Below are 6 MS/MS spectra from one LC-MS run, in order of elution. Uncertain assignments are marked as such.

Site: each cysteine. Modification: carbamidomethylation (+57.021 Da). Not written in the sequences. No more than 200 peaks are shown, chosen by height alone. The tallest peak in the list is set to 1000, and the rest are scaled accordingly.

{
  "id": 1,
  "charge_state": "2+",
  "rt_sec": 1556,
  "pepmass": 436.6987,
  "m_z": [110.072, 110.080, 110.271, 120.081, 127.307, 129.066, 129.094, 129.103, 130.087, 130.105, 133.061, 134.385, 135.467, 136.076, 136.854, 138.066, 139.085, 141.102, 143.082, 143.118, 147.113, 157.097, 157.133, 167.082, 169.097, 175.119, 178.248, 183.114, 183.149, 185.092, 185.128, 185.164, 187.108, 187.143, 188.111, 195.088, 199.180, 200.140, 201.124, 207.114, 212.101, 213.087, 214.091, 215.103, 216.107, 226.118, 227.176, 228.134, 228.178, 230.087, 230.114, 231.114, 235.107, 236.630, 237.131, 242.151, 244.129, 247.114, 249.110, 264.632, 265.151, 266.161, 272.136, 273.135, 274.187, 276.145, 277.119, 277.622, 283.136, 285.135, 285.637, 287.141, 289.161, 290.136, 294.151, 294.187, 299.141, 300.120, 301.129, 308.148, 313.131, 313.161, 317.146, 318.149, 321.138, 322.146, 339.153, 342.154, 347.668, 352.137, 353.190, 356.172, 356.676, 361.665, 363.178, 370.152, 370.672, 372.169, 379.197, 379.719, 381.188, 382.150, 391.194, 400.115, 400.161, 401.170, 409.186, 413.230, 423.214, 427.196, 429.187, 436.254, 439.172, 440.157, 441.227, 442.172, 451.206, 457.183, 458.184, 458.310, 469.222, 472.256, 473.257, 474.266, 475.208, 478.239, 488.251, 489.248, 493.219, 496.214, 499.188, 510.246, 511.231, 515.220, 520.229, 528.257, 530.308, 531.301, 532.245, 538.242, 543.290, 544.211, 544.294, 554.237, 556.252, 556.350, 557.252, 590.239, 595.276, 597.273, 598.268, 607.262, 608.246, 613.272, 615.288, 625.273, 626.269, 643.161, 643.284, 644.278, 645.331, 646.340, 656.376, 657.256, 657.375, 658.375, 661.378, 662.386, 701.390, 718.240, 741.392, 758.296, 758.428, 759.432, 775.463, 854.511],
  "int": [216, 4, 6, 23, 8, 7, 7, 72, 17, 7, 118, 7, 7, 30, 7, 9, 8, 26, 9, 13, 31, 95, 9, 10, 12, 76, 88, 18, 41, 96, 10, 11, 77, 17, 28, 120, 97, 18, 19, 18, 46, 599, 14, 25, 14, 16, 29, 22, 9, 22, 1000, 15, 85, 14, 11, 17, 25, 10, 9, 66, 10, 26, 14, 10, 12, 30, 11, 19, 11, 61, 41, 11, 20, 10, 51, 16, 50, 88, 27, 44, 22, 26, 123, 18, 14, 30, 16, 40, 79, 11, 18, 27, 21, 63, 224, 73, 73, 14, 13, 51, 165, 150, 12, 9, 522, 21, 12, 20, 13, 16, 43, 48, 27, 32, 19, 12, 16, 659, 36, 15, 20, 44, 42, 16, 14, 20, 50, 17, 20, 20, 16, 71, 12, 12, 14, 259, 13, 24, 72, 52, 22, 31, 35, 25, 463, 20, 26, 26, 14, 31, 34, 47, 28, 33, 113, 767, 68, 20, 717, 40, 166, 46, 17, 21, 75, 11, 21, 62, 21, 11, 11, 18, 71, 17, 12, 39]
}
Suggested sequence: DFHGVSPN
Estimated confidence: near certain
Other contenders: none in contention
Modified residues: none
Cleavages seen: 5 of 7
Order taken from the database: D1-H3
Ions assigned:
110.072  imm. H
120.081  imm. F
129.103  int. GV-CO
130.105  int. GV-CO+i
133.061  y1
157.097  int. GV
167.082  int. SP-H2O
169.097  int. VS-H2O
185.092  int. SP
187.108  int. VS
195.088  int. HG
212.101  y2-H2O
213.087  y2-NH3
214.091  y2-NH3+i
226.118  int. GVS-H2O
230.114  y2
231.114  y2+i
235.107  a2
244.129  int. GVS
285.135  int. FH
300.120  y3-NH3
317.146  y3
318.149  y3+i
322.146  b6²⁺
342.154  int. FHG
361.665  b7-H2O²⁺
370.672  b7²⁺
372.169  a3
381.188  int. HGVS
382.150  b3-H2O
400.161  b3
429.187  a4
439.172  b4-H2O
441.227  int. FHGV
457.183  b4
458.184  b4+i
528.257  a5
538.242  b5-H2O
556.252  b5
557.252  b5+i
615.288  a6
625.273  b6-H2O
643.284  b6

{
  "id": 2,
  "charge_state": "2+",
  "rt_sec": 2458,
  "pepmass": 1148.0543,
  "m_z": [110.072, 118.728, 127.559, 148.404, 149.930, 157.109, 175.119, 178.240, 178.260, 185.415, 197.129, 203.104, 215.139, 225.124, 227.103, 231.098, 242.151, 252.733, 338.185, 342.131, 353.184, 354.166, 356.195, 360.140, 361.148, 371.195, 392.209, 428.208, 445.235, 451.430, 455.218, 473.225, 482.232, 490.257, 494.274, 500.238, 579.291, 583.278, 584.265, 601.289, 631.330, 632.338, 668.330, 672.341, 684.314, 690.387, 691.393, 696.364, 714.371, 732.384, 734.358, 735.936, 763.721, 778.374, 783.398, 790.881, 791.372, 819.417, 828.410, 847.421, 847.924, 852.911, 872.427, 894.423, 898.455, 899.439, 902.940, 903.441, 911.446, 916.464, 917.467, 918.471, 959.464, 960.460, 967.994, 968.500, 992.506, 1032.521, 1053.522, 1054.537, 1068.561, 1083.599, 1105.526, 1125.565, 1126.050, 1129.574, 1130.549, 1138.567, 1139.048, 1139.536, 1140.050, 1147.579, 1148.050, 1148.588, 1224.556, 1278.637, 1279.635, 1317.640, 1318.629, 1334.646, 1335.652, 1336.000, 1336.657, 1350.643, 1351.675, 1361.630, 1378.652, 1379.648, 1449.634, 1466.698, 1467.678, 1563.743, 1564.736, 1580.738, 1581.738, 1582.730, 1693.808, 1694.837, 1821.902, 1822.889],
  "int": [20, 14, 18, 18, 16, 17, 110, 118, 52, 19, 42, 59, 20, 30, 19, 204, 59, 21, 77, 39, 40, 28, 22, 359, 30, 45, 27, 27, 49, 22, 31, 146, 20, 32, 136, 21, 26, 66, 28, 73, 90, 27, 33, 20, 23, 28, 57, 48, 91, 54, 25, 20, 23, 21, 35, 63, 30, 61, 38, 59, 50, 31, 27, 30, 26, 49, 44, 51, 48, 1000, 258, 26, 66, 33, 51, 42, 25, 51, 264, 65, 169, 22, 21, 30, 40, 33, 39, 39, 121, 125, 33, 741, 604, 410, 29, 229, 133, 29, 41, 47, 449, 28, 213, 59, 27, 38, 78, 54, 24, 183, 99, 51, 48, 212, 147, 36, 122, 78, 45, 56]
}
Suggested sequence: TEEIQLNMGPQHPSTHGVYR isolated at M+1
Estimated confidence: near certain
Other contenders: none in contention
Modified residues: none
Cleavages seen: 16 of 19
Order taken from the database: T1-E2, P10-Q11, G17-V18
Ions assigned:
110.072  imm. H
157.109  y1-H2O
175.119  y1
203.104  a2
231.098  b2
242.151  int. IQ
338.185  y2
342.131  b3-H2O
353.184  int. EIQ-H2O
356.195  int. QLN
360.140  b3
371.195  int. EIQ
455.218  b4-H2O
473.225  b4
494.274  y4
500.238  int. EEIQ
579.291  int. PSTHGV
583.278  b5-H2O
584.265  b5-NH3
601.289  b5
631.330  y5
632.338  y5+i
668.330  y12²⁺
696.364  b6-H2O
714.371  b6
732.384  y6
790.881  y14²⁺
819.417  y7
828.410  b7
847.421  y15²⁺
847.924  y15²⁺+i
898.455  y8-H2O
899.439  y8-NH3
902.940  y16-NH3²⁺
903.441  y16-NH3²⁺+i
911.446  y16²⁺
916.464  y8
917.467  y8+i
918.471  y8+2i
959.464  b8
960.460  b8+i
967.994  y17²⁺
968.500  y17²⁺+i
1032.521  y18²⁺
1053.522  y9
1138.567  precursor-H2O²⁺
1139.048  precursor-NH3²⁺
1224.556  b11-NH3
1278.637  y11
1279.635  y11+i
1317.640  y12-H2O
1318.629  y12-NH3
1335.652  y12
1336.657  y12+i
1350.643  a12
1361.630  b12-NH3
1378.652  b12
1379.648  b12+i
1466.698  y13
1563.743  y14-NH3
1564.736  y14-NH3+i
1580.738  y14
1581.738  y14+i
1582.730  y14+2i
1693.808  y15
1821.902  y16

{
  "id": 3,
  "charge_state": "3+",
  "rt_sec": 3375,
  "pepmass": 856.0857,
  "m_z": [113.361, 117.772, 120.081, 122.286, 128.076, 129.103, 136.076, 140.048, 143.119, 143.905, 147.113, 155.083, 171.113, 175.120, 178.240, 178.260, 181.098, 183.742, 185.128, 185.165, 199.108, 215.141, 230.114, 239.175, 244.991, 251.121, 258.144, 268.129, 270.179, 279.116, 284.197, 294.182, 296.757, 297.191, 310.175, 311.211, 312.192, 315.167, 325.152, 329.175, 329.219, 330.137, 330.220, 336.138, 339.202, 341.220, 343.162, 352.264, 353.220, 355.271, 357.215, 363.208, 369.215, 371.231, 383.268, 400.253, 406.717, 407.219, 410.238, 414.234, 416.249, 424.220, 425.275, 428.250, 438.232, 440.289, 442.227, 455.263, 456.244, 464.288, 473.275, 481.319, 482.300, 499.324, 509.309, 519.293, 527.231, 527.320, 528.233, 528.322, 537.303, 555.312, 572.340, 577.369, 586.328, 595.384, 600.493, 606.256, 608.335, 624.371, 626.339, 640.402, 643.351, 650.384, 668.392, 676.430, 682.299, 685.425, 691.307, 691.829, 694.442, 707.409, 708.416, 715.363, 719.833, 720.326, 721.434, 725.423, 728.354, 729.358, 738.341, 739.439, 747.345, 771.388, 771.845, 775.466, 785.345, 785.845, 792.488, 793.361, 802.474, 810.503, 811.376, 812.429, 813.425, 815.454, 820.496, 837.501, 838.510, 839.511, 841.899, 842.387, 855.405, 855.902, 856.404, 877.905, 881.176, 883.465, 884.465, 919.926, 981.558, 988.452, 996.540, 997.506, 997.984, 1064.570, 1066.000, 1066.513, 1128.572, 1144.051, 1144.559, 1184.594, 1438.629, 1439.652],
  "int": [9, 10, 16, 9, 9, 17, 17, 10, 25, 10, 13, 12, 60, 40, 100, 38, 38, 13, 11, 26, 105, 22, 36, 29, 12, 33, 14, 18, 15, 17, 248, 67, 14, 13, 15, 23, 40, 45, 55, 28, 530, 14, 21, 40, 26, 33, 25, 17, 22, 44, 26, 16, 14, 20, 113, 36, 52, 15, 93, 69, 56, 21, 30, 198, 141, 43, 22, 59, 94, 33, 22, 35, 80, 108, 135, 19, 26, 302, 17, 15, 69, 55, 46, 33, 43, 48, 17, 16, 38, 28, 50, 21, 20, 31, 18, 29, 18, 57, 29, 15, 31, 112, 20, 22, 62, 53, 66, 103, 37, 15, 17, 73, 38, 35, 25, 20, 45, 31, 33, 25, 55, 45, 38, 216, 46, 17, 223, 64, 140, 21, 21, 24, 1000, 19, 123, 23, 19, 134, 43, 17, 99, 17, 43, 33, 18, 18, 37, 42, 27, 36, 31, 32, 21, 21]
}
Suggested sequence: MFGVHRPPEGTGN(+0.98)GMIAPESPGGIR isolated at M+1
Estimated confidence: very likely
Other contenders: none in contention
Modified residues: deamidation on N13
Cleavages seen: 13 of 24
Order taken from the database: M1-F2, P7-N13, S20-I24
Ions assigned:
120.081  imm. F
175.120  y1
251.121  a2
279.116  b2
336.138  b3
406.717  y8²⁺
407.219  y8²⁺+i
442.227  y9²⁺
586.328  y6
682.299  b13-H2O²⁺
691.307  b13²⁺
715.363  y7
719.833  b14²⁺
728.354  b6
729.358  b6+i
785.345  b15²⁺
785.845  b15²⁺+i
812.429  y8
813.425  y8+i
841.899  b16²⁺
883.465  y9
884.465  y9+i
996.540  y10
997.506  y20²⁺
1066.000  y21²⁺
1144.051  y23²⁺
1144.559  y23²⁺+i
1184.594  y12
1438.629  b14

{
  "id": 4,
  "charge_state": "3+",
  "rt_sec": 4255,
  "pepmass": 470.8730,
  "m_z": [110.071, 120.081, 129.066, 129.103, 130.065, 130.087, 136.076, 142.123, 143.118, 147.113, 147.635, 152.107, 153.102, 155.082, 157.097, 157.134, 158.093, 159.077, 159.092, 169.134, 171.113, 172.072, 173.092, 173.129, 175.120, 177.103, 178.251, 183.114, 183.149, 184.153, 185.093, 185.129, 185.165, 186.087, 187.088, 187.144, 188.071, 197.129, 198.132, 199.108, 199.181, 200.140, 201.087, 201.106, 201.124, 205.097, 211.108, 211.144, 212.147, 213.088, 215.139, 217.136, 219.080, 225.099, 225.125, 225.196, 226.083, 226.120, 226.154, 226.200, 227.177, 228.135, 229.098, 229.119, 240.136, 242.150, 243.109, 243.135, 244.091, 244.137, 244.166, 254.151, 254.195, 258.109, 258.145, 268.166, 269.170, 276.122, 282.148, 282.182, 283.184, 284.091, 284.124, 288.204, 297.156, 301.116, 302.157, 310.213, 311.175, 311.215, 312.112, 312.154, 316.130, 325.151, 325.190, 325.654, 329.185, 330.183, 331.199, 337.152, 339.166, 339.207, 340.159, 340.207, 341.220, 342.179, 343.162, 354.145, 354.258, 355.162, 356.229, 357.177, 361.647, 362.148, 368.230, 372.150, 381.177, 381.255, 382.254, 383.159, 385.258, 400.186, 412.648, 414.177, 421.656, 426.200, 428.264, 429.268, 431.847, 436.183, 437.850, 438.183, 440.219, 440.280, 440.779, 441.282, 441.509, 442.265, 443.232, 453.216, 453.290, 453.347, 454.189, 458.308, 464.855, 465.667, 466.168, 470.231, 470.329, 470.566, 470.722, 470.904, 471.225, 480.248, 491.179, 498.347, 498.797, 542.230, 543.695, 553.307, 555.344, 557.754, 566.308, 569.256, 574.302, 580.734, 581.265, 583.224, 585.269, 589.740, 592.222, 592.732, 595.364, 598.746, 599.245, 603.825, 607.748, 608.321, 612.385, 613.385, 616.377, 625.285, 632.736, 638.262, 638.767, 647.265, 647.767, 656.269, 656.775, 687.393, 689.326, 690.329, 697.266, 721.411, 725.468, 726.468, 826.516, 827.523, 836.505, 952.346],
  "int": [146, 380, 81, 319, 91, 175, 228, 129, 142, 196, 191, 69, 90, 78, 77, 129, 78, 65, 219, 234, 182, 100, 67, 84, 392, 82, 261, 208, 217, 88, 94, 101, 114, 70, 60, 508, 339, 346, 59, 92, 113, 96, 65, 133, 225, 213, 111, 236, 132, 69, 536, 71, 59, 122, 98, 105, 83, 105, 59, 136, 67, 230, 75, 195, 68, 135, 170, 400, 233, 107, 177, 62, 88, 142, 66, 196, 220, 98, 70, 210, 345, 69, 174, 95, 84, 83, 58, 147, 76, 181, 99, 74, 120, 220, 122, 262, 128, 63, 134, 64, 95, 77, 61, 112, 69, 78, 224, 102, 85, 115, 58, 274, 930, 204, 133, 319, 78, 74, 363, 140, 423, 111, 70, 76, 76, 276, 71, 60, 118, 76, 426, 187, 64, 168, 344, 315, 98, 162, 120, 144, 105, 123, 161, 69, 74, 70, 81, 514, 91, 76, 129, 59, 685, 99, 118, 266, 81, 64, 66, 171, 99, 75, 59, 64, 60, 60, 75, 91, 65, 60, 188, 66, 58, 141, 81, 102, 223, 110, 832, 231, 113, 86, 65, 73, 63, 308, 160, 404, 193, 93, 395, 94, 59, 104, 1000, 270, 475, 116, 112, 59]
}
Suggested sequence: VPMLGADGWDSPK plus a calcium ion in place of two protons (+37.947 Da), site not determined
Estimated confidence: toss-up
Other contenders: none in contention
Ions assigned:
129.103  y1-H2O
130.087  y1-NH3
147.113  y1
157.097  y3-H2O²⁺
159.092  imm. W
169.134  a2
197.129  b2
198.132  b2+i
226.154  y2-H2O
244.166  y2
331.199  y3
412.648  y7-H2O²⁺
421.656  y7²⁺
437.850  y12³⁺
438.183  y12³⁺+i
542.230  y10²⁺
598.746  y11-H2O²⁺
599.245  y11-H2O²⁺+i
607.748  y11²⁺
647.265  y12-H2O²⁺
647.767  y12-H2O²⁺+i
656.269  y12²⁺
656.775  y12²⁺+i
689.326  y6
690.329  y6+i
952.346  y9-H2O

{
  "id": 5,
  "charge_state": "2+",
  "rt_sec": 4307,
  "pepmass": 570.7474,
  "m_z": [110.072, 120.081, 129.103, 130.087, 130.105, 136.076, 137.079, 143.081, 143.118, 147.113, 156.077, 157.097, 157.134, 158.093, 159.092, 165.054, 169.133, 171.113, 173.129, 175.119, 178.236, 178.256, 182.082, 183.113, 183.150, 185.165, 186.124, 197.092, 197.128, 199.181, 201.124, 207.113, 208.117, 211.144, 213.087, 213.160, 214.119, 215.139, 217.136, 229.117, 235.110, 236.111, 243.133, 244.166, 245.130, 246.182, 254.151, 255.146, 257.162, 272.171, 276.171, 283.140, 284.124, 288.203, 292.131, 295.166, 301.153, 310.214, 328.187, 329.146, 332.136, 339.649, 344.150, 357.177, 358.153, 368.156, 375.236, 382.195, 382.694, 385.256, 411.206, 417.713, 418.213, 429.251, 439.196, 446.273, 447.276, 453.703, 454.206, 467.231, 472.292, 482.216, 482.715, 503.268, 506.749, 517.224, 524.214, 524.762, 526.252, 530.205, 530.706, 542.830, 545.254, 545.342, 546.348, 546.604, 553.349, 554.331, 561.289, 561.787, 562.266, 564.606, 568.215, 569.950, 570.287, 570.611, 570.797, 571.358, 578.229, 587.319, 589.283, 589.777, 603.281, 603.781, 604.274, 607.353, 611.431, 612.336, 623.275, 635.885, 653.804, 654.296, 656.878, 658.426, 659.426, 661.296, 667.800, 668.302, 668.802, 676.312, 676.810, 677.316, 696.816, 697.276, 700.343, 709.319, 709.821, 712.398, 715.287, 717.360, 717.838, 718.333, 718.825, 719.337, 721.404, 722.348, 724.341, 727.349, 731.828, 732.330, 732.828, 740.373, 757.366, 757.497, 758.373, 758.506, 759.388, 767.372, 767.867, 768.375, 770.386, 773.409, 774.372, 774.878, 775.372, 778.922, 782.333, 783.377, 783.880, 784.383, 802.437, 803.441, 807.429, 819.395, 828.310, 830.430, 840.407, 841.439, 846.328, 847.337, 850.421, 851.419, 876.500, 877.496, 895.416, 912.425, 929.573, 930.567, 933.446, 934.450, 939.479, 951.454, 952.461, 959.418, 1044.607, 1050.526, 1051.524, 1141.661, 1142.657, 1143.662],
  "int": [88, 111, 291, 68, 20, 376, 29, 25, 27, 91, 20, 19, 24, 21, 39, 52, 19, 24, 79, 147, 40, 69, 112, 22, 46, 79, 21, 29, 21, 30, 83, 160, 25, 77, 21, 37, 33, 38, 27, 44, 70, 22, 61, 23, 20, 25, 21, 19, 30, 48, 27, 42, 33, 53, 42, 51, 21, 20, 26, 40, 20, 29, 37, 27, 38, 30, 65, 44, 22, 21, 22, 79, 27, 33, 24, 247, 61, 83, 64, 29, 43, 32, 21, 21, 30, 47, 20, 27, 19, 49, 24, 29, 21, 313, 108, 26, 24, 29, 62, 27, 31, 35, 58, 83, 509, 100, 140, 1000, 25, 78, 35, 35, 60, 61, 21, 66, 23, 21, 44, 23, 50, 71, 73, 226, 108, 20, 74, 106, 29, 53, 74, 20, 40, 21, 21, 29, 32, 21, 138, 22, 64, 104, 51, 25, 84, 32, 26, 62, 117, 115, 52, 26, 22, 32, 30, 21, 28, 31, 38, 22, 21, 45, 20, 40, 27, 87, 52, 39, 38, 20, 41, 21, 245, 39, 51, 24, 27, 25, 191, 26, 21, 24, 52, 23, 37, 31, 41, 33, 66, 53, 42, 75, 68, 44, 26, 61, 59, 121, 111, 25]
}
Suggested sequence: HPDM(+15.99)AFMLY
Estimated confidence: toss-up
Other contenders: none in contention
Ions assigned:
110.072  imm. H
120.081  imm. F
136.076  imm. Y
137.079  imm. Y+i
182.082  y1
295.166  y2
332.136  b3-H2O
568.215  b5
697.276  b6-H2O
715.287  b6
727.349  y6-CH4SO
782.333  b7-CH4SO
828.310  b7-H2O
846.328  b7
847.337  b7+i
895.416  b8-CH4SO
959.418  b8

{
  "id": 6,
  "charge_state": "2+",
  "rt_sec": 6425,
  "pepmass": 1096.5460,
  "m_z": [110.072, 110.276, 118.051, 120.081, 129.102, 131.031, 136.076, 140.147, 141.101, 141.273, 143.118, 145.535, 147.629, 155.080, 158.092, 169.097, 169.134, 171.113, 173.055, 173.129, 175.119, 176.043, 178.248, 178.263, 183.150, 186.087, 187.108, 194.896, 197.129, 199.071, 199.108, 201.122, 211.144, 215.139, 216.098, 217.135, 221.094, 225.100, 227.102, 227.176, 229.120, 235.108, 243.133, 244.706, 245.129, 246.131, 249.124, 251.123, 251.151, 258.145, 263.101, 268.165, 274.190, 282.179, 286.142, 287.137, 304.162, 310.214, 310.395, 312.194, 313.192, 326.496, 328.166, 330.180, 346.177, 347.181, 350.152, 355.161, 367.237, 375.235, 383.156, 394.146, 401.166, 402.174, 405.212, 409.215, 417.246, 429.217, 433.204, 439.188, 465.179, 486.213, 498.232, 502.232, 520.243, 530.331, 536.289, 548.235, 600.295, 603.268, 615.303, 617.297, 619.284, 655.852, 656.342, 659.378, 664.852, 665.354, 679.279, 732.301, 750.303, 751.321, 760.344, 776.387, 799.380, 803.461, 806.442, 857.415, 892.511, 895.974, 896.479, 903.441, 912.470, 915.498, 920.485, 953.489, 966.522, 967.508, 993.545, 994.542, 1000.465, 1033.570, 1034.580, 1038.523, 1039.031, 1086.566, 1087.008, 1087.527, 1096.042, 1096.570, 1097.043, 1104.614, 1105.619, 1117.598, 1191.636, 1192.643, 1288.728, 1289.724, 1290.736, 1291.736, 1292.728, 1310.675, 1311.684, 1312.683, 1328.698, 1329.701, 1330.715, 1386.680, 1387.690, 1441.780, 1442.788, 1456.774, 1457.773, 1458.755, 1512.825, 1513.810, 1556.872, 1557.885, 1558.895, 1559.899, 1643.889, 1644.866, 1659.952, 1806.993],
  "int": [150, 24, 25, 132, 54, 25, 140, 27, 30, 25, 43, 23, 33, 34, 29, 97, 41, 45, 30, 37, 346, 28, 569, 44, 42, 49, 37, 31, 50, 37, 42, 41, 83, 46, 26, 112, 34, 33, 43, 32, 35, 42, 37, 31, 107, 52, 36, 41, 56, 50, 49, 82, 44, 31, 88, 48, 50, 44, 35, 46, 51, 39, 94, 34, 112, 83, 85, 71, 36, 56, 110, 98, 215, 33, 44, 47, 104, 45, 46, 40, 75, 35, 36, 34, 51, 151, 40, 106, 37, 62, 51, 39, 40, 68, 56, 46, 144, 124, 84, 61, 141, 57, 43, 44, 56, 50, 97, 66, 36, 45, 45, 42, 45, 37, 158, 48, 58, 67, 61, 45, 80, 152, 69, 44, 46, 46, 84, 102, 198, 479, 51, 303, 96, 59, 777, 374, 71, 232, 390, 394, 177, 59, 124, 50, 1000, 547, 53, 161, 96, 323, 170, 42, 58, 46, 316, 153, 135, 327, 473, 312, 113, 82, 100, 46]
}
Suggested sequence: DGIDFMAIHSALNFEILER isolated at M+1
Estimated confidence: near certain
Other contenders: none in contention
Modified residues: none
Cleavages seen: 18 of 18
Order taken from the database: none
Ions assigned:
110.072  imm. H
120.081  imm. F
143.118  int. GI-CO
158.092  y1-NH3
171.113  int. GI
173.055  b2
175.119  y1
201.122  int. ID-CO
215.139  int. EI-CO
225.100  int. HS
227.176  int. IL
229.120  int. ID
235.108  int. DF-CO
243.133  int. EI
251.151  int. IH
258.145  a3
263.101  int. DF
286.142  b3
287.137  y2-NH3
304.162  y2
350.152  int. FMA
383.156  b4-H2O
394.146  int. DFM
401.166  b4
417.246  y3
465.179  int. DFMA
520.243  a5
530.331  y4
548.235  b5
655.852  y11-H2O²⁺
656.342  y11-NH3²⁺
659.378  y5
664.852  y11²⁺
665.354  y11²⁺+i
679.279  b6
732.301  b7-H2O
750.303  b7
806.442  y6
895.974  y15²⁺
896.479  y15²⁺+i
920.485  y7
953.489  y16²⁺
1000.465  b9
1033.570  y8
1034.580  y8+i
1038.523  y18²⁺
1039.031  y18²⁺+i
1087.527  precursor-NH3²⁺
1096.042  precursor²⁺
1104.614  y9
1105.619  y9+i
1191.636  y10
1192.643  y10+i
1310.675  y11-H2O
1311.684  y11-NH3
1312.683  y11-NH3+i
1328.698  y11
1329.701  y11+i
1330.715  y11+2i
1441.780  y12
1442.788  y12+i
1512.825  y13

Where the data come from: This one is from Moorella thermoacetica ATCC 39073. Experimental condition: strain: ATCC 39073. For digestion, trypsin was used. Acquisition: HCD on Orbitrap Fusion Lumos.